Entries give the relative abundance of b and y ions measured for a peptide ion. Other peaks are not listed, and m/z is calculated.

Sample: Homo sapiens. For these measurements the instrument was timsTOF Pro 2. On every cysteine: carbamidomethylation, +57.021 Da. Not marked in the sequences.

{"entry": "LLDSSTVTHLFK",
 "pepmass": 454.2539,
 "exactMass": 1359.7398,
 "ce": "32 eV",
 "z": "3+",
 "mass_to_charge": [294.181, 342.202, 407.265, 423.248, 516.266, 544.324, 645.372, 744.440, 845.488, 932.520, 1019.552, 1134.579],
 "abundance": [676, 411, 999, 514, 492, 419, 698, 433, 66, 184, 316, 66],
 "annotation": ["y2", "b3", "y3", "y7 2+", "b5", "y4", "y5", "y6", "y7", "y8", "y9", "y10"]}

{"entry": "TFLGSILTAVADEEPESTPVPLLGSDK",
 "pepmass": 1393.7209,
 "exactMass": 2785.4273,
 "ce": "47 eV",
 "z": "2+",
 "mass_to_charge": [406.193, 419.229, 729.414, 732.429, 904.514, 925.535, 1003.582, 1026.583, 1074.619, 1242.658, 1318.689, 1339.710, 1447.731],
 "abundance": [601, 912, 844, 553, 524, 679, 456, 999, 301, 271, 437, 398, 359],
 "annotation": ["y4", "b4", "y7", "b7", "b9", "y9", "b10", "y10", "b11", "y12", "b13", "y13", "b14"]}

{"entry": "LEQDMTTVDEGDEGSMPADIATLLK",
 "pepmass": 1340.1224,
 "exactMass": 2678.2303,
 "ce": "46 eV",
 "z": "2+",
 "mass_to_charge": [371.193, 486.219, 545.366, 617.260, 718.308, 773.477, 918.424, 941.567, 1219.515, 1646.794],
 "abundance": [999, 379, 481, 703, 453, 509, 194, 592, 712, 259],
 "annotation": ["b3", "b4", "y5", "b5", "b6", "y7", "b8", "y9", "b11", "y16"]}